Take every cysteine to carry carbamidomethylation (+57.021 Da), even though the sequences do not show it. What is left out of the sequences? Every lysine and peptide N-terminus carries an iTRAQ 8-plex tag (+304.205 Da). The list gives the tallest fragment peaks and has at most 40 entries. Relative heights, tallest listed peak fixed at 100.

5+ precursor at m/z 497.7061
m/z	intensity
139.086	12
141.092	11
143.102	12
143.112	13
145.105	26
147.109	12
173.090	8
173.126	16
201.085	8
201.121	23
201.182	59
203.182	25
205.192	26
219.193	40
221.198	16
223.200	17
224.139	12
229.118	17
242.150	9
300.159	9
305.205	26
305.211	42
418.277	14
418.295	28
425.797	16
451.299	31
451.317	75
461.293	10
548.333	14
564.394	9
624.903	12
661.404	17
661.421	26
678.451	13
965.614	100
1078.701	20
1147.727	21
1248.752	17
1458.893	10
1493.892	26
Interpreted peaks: 451.32 (y1 +K), 564.39 (y2 +L), 678.45 (y3 +N), 418.30 (b1 +I), 425.80 (b2++ +K), 965.61 (b3 +D), 1078.70 (b4 +L), 661.42 (y3-NH3), 1147.73 (b5-H2O), 1248.75 (b6-H2O), 624.90 (b6-H2O++), 305.21 (cleaved tag)
What it could be: {"IKDLSTVEALQNLK": "near certain"}
Modified residues: only the fixed ones
Molecular formula: C90[13C]21H194N27[15N]3O32
Bonds covered: 7 of 13
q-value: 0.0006
Neutral mass: 2483.494 Da

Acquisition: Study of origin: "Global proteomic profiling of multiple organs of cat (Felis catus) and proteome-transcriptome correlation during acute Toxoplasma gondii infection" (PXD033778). Source species: Felis catus. Sample details: time: 7 days post-infection. Digest: trypsin. The instrument was TripleTOF 5600.